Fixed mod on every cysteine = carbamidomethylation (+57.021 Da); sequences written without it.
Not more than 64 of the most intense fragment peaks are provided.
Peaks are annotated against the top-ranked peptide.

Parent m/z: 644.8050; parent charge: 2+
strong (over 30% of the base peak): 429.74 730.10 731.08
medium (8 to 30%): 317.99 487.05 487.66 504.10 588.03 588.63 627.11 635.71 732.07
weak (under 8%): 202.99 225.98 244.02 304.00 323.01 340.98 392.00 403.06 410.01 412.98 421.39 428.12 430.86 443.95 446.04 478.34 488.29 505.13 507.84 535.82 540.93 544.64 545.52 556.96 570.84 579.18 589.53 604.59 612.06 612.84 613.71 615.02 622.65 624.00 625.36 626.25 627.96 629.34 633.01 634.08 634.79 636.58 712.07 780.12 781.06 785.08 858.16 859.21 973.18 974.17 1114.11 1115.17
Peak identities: {"y3+": 403.06, "y4+": 504.10, "y5+": 633.01, "y6+": 730.10, "y7++": 429.74, "y8+": 973.18, "y8++": 487.66, "y9++": 544.64, "y10++": 588.03, "b7+": 785.08, "b4-H2O+": 412.98, "b5-H2O+": 540.93, "parent-H2O++": 635.71, "y4+ isotope": 505.13, "y6+ isotope": 731.08, "y8+ isotope": 974.17}
Rank 1: [Acetyl]-ASDDKPETVER 99%
Molecular formula: C52H85N15O23 | Mass error: +0.9 ppm | Cleavages seen: 8 of 10 | Measured neutral mass: 1287.595 Da | Residues whose order the peaks leave open: V9-R11

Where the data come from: Digested with trypsin. Which fragmentation method? CID. Fragment m/z values are accurate only to about 0.5.